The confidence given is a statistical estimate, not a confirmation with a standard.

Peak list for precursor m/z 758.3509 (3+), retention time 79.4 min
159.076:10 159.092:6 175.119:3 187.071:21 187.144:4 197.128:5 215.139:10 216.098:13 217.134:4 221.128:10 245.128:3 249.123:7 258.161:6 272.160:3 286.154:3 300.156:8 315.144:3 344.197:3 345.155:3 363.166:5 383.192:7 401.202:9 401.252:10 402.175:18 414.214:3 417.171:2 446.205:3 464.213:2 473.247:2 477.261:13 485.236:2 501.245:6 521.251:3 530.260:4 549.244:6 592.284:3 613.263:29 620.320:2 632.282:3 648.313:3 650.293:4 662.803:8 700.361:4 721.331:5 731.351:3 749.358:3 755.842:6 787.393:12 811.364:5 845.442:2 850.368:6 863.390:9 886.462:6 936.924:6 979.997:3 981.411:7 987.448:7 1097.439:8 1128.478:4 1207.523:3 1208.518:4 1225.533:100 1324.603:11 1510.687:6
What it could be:
#1 GEITFSQWVPFMEEDC[Propionamide]RK, probability 99%
PTMs: propionamide on C16; Calculated monoisotopic mass: 2272.0293 Da; Error: +0.7 ppm; Backbone bonds with an ion: 13 of 17; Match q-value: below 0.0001; Source protein: Epoxide hydrolase 2 (EPHX2, A0ABI0NXD2); Residues: 56-73; Species: Bos taurus; Neutral mass: 2272.031 Da; Order taken from the database: G1-E2, S6-Q7, C16-K18
Identified fragments:
a(2)+: 159.08
W immonium: 159.09
b(2)+: 187.07
internal IT-CO: 187.14
internal VP: 197.13
internal IT: 215.14
internal SQ: 216.10
internal PF-CO: 217.13
internal TF-CO: 221.13
internal PF: 245.13
internal TF: 249.12
internal WV-CO: 258.16
a(3)+: 272.16
internal WV: 286.15
b(3)+: 300.16
internal QW: 315.14
internal VPF: 344.20
internal FSQ-H2O: 345.16
internal FSQ: 363.17
b(4)-H2O+: 383.19
b(4)+: 401.20
internal SQW: 402.18
internal QWV: 414.21
y(6)-NH3++: 417.17
internal TFSQ: 464.21
y(3)+: 477.26
internal SQWV: 501.25
b(5)-H2O+: 530.26
internal FSQW: 549.24
y(4)+: 592.28
y(9)++: 613.26
y(10)++: 662.80
y(5)+: 721.33
y(11)++: 755.84
y(12)-NH3++: 811.36
y(6)+: 850.37
y(13)++: 863.39
y(14)++: 936.92
y(7)+: 981.41
y(15)++: 987.45
y(8)+: 1128.48
y(9)-H2O+: 1207.52
y(9)-NH3+: 1208.52
y(9)+: 1225.53
y(10)+: 1324.60
y(11)+: 1510.69

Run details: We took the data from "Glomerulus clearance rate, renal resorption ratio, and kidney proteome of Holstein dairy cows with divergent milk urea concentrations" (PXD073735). The analysed material came from Bos taurus. Digestion of the proteins employed trypsin. Data were collected on Q Exactive HF.